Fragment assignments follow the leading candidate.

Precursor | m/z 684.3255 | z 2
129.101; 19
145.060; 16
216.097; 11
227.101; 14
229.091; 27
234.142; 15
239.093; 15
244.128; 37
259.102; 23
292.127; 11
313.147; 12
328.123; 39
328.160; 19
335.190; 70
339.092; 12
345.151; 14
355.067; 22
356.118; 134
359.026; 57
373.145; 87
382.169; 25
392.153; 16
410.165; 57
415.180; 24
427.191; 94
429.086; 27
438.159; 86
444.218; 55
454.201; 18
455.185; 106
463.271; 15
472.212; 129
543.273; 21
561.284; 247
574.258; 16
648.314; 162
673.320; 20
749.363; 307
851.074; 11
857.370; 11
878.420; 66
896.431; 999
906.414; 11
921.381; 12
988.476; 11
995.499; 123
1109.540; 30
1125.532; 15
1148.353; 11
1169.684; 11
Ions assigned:
y2 +SK	234.142
y3 +T	335.190
y5 +PE	561.284
y6 +S	648.314
y7 +T	749.363
y8 +F	896.431
y9 +V	995.499
y10 +N	1109.540
b2 +SG	145.060
b3 +N	259.102
b4 +N	373.145
b5 +V	472.212
y1-H2O	129.101
y5-H2O	543.273
y8-H2O	878.420
b4-NH3	356.118
b5-H2O	454.201
b5-NH3	455.185
a4	345.151
a5	444.218
int PE	227.101
int NN	229.091
int NNV	328.160
int TSPE	415.180
Candidates: {"SGNNVFTSPETSK": 0.99}
Mods: none
Calculated monoisotopic mass: 1366.6365 Da
Precursor mass error: -0.0 ppm

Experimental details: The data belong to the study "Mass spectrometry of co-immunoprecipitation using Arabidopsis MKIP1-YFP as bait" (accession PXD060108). The analysed material came from Arabidopsis thaliana. Sample details: strain: Col-0; extract: anti-YFP co-immunoprecipitate. Cleaved with trypsin. Data were collected on Q Exactive. Charge deconvolution was applied to those fragments whose charge was readable.